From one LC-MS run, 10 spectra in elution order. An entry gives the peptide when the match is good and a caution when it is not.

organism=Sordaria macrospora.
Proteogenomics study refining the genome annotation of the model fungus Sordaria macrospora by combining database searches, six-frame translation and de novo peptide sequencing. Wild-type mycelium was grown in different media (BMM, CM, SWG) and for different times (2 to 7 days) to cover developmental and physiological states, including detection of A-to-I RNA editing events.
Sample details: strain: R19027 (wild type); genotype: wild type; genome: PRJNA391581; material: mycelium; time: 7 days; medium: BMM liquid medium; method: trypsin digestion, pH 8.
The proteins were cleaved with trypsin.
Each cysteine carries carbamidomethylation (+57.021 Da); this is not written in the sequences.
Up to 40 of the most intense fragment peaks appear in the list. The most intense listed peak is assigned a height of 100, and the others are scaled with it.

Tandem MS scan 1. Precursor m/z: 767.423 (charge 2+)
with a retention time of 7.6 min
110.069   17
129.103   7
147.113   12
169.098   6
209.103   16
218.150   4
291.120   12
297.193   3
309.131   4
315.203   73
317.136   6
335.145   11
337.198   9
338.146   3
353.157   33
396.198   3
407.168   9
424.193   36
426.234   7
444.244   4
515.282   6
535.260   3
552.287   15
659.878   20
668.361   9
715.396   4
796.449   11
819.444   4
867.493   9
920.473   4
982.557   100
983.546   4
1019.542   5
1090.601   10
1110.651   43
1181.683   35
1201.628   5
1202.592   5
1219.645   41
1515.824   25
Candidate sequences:
#1 NTHAKPAVTVAEPAK, 99%
Monoisotopic mass: 1532.8311 Da
Explained intensity: 88%
Bond coverage: 10 of 14
Species: Sordaria macrospora
Precursor neutral mass: 1532.831 Da
Peak annotations: 110.069 Imm-H, 129.103 y_1-H2O, 147.113 y_1, 169.098 PA internal, 209.103 HA internal, 218.150 y_2, 297.193 y_3-H2O, 315.203 y_3, 335.145 b_3-H2O, 337.198 HAK internal, 353.157 b_3, 396.198 a_4, 407.168 b_4-NH3, 424.193 b_4, 426.234 y_4-H2O, 444.244 y_4, 515.282 y_5, 535.260 b_5-NH3, 552.287 b_5, 659.878 y_13(2+), 715.396 y_7, 796.449 y_8-H2O, 819.444 b_8, 867.493 y_9-H2O, 982.557 y_10, 1090.601 b_11, 1110.651 y_11, 1181.683 y_12, 1201.628 b_12-H2O, 1219.645 b_12

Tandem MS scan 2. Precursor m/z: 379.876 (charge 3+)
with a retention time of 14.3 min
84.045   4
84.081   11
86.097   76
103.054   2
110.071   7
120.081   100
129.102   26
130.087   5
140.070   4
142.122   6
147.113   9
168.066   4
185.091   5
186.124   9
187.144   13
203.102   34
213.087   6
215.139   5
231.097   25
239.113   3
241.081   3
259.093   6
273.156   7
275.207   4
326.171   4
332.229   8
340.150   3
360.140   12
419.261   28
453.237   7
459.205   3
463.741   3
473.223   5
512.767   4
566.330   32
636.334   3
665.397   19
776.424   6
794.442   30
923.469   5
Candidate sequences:
#1 ITEEVFSGKK, 99%
Monoisotopic mass: 1136.6077 Da
Explained intensity: 92%
Bond coverage: 9 of 9
Species: Sordaria macrospora
Precursor neutral mass: 1136.606 Da
Peak annotations: 84.045 Imm-E-H2O, 84.081 Imm-K-NH3, 86.097 Imm-L/I, 120.081 Imm-F, 129.102 y_1-H2O, 130.087 y_1-NH3, 147.113 y_1, 186.124 GK internal, 187.144 a_2, 203.102 TE-CO internal, 213.087 TE-H2O internal, 215.139 b_2, 231.097 TE internal, 241.081 EE-H2O internal, 259.093 EE internal, 273.156 SGK internal, 275.207 y_2, 326.171 b_3-H2O, 332.229 y_3, 360.140 TEE internal, 419.261 y_4, 453.237 y_8-H2O(2+), 459.205 TEEV internal, 473.223 b_4, 512.767 y_9(2+), 566.330 y_5, 665.397 y_6, 776.424 y_7-H2O, 794.442 y_7

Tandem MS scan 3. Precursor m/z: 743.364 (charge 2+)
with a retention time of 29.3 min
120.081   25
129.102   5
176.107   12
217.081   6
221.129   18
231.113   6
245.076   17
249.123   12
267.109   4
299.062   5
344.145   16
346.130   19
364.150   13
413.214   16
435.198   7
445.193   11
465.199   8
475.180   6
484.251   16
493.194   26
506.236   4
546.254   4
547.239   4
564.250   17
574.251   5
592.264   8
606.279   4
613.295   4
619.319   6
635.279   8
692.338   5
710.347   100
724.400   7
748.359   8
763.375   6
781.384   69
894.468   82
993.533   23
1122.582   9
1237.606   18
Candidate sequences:
#1 FTDEVLAPEAHEK, 99%
Monoisotopic mass: 1484.7147 Da
Explained intensity: 85%
Bond coverage: 9 of 12
Species: Sordaria macrospora
Precursor neutral mass: 1484.713 Da
Peak annotations: 120.081 Imm-F, 129.102 y_1-H2O, 217.081 TD internal, 221.129 a_2, 231.113 b_2-H2O, 245.076 DE internal, 249.123 b_2, 267.109 HE internal, 344.145 DEV internal, 364.150 b_3, 413.214 y_3, 435.198 PEAH internal, 445.193 TDEV internal, 465.199 a_4, 475.180 b_4-H2O, 484.251 y_4, 493.194 b_4, 574.251 b_5-H2O, 592.264 b_5, 613.295 y_5, 692.338 y_6-H2O, 710.347 y_6, 763.375 y_7-H2O, 781.384 y_7, 894.468 y_8, 993.533 y_9, 1122.582 y_10, 1237.606 y_11

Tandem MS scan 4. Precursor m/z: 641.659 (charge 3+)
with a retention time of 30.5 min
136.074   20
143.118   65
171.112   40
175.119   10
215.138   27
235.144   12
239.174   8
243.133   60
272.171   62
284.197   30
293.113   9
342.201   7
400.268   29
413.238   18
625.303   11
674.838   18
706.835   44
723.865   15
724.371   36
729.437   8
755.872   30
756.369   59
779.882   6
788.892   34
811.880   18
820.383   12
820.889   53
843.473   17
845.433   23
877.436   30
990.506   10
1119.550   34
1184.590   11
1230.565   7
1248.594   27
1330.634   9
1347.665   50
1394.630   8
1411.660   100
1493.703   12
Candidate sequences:
#1 GLLEVYEEM(+15.99)NSNKKPR, 99%
Monoisotopic mass: 1921.9568 Da
Explained intensity: 67%
Bond coverage: 12 of 15
Species: Sordaria macrospora
Precursor neutral mass: 1921.955 Da
Peak annotations: 136.074 Imm-Y, 143.118 a_2, 171.112 b_2, 175.119 y_1, 215.138 LE-CO internal, 243.133 LE internal, 272.171 y_2, 284.197 b_3, 293.113 YE internal, 342.201 LEV internal, 400.268 y_3, 413.238 b_4, 723.865 y_12-CH4SO(2+), 729.437 y_6, 755.872 y_12(2+), 811.880 y_13-NH3(2+), 820.383 y_13(2+), 843.473 y_7, 990.506 y_8, 1119.550 y_9, 1230.565 y_10-H2O, 1248.594 y_10, 1347.665 y_11-CH4SO, 1394.630 y_11-NH3, 1411.660 y_11, 1493.703 y_12-NH3

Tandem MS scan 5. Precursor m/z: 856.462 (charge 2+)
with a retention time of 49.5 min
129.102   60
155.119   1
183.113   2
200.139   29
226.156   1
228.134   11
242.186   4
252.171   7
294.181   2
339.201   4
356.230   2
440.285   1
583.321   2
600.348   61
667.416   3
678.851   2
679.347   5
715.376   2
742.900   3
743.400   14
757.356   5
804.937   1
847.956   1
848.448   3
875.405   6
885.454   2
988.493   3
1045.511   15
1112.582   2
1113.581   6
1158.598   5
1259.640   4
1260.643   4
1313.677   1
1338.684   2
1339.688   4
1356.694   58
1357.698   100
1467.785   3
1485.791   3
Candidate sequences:
#1 NLKPTLGICDPLNTR, 99%
Monoisotopic mass: 1710.9087 Da
Explained intensity: 51%
Bond coverage: 9 of 14
Species: Sordaria macrospora
Precursor neutral mass: 1710.909 Da
Peak annotations: 200.139 a_2, 226.156 KP internal, 228.134 b_2, 242.186 LK internal, 339.201 b_3-NH3, 356.230 b_3, 440.285 LKPT internal, 583.321 y_5-NH3, 600.348 y_5, 667.416 b_6, 678.851 y_12(2+), 715.376 y_6, 742.900 y_13(2+), 847.956 prec-NH3(2+), 875.405 y_7, 988.493 y_8, 1045.511 y_9, 1112.582 b_10, 1158.598 y_10, 1259.640 y_11, 1260.643 y_11 isotope, 1338.684 y_12-H2O, 1339.688 y_12-H2O isotope, 1356.694 y_12

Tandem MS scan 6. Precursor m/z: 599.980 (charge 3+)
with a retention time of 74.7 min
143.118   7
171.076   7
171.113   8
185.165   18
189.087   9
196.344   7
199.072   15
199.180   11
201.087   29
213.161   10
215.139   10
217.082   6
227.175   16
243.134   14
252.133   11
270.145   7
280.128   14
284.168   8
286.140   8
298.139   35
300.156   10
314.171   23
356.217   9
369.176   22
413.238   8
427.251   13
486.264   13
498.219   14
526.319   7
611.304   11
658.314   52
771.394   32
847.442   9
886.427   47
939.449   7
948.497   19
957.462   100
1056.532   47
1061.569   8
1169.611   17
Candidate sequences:
#1 ESVAEILVADLGDTTHK, 99%
Monoisotopic mass: 1796.9156 Da
Explained intensity: 88%
Bond coverage: 9 of 16
Species: Sordaria macrospora
Precursor neutral mass: 1796.918 Da
Peak annotations: 143.118 VA-CO internal, 171.113 VA internal, 185.165 LV-CO internal, 189.087 a_2, 199.072 b_2-H2O, 199.180 IL-CO internal, 201.087 AE internal, 213.161 LV internal, 215.139 EI-CO internal, 217.082 b_2, 227.175 IL internal, 243.134 EI internal, 284.168 y_2, 286.140 VAD internal, 298.139 b_3-H2O, 300.156 VAE internal, 314.171 AEI internal, 356.217 EIL internal, 369.176 b_4-H2O, 413.238 VAEI internal, 427.251 AEIL internal, 486.264 y_4, 498.219 b_5-H2O, 611.304 b_6-H2O, 658.314 y_6, 771.394 y_7, 886.427 y_8, 939.449 y_9-H2O, 957.462 y_9, 1056.532 y_10, 1169.611 y_11

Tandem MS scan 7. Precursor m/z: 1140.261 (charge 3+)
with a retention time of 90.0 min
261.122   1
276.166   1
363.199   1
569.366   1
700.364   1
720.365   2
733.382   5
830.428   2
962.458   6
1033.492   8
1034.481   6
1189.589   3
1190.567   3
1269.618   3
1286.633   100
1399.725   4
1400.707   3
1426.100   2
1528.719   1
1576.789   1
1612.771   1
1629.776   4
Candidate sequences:
#1 EKVVLYDGTLQSLETITELPGVANDQELSTR, 90%
Monoisotopic mass: 3417.7515 Da
Explained intensity: 86%
Bond coverage: 9 of 30
Species: Sordaria macrospora
Precursor neutral mass: 3417.761 Da
Peak annotations: 276.166 y_2, 363.199 y_3, 569.366 b_5, 700.364 y_13(2+), 733.382 y_6, 830.428 b_7-NH3, 962.458 y_8, 1033.492 y_9, 1189.589 y_11, 1269.618 y_12-NH3, 1286.633 y_12, 1399.725 y_13, 1612.771 y_15-NH3

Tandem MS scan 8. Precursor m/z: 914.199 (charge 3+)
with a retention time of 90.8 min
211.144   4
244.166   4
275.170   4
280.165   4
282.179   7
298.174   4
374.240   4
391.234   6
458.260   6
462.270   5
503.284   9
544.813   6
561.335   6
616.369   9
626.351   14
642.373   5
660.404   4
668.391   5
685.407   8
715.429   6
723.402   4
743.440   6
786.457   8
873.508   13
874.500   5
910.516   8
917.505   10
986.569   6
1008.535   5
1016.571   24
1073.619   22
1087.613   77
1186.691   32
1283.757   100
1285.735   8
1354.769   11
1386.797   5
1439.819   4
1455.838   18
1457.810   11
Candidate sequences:
#1 KLDTPAPPPVAVVTAPISLSAVIEVQK, 99%
Monoisotopic mass: 2739.5786 Da
Explained intensity: 90%
Bond coverage: 19 of 26
Species: Sordaria macrospora
Precursor neutral mass: 2739.575 Da
Peak annotations: 211.144 PI internal, 275.170 y_2, 280.165 PIS-H2O internal, 282.179 API internal, 298.174 PIS internal, 374.240 y_3, 391.234 PPPV internal, 458.260 b_4, 462.270 PPPVA internal, 503.284 y_4, 561.335 PPPVAV internal, 616.369 y_5, 626.351 b_6, 642.373 y_12(2+), 715.429 y_6, 723.402 b_7, 786.457 y_7, 873.508 y_8, 917.505 b_9, 986.569 y_9, 1016.571 b_10, 1073.619 y_10, 1087.613 b_11, 1186.691 b_12, 1283.757 y_12, 1285.735 b_13, 1354.769 y_13, 1386.797 b_14, 1439.819 b_15-H2O, 1455.838 y_14, 1457.810 b_15

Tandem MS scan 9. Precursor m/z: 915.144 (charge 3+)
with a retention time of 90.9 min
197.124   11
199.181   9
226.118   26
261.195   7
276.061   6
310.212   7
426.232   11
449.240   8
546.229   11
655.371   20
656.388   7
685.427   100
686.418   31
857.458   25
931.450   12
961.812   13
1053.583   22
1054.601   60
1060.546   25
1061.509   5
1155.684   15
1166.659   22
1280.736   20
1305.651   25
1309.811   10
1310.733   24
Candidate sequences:
#1 LKGFPQWPVIICDEDM(+15.99)LPQSLIK, 60%
Precursor neutral mass: 2742.410 Da
Peak annotations: 310.212 PVI internal, 426.232 LPQS internal, 685.427 y_6, 857.458 b_7, 1053.583 b_9, 1166.659 b_10

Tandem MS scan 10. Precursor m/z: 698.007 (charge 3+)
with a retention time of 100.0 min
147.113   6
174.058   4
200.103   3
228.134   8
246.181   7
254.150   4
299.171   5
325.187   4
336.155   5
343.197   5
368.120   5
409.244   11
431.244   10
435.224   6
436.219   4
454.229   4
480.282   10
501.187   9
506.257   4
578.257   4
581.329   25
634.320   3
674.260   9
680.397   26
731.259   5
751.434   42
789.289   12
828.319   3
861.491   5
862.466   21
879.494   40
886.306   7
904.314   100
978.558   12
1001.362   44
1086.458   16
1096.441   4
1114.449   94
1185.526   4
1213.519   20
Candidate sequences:
#1 (+42.01)-MDTFHDDPLVQAVTAYVK, 99%
Monoisotopic mass: 2090.9983 Da
Explained intensity: 93%
Bond coverage: 14 of 17
Species: Sordaria macrospora
Precursor neutral mass: 2090.999 Da
Peak annotations: 147.113 y_1, 174.058 b_1, 200.103 QA internal, 228.134 VQ internal, 246.181 y_2, 299.171 VQA internal, 336.155 TAY internal, 343.197 AVTA internal, 368.120 HDD internal, 409.244 y_3, 431.244 y_8-H2O(2+), 435.224 VTAY internal, 480.282 y_4, 501.187 b_8(2+), 581.329 y_5, 674.260 b_5, 680.397 y_6, 751.434 y_7, 789.289 b_6, 862.466 y_8-NH3, 879.494 y_8, 886.306 b_7-H2O, 904.314 b_7, 978.558 y_9, 1001.362 b_8, 1086.458 a_9, 1096.441 b_9-H2O, 1114.449 b_9, 1185.526 a_10, 1213.519 b_10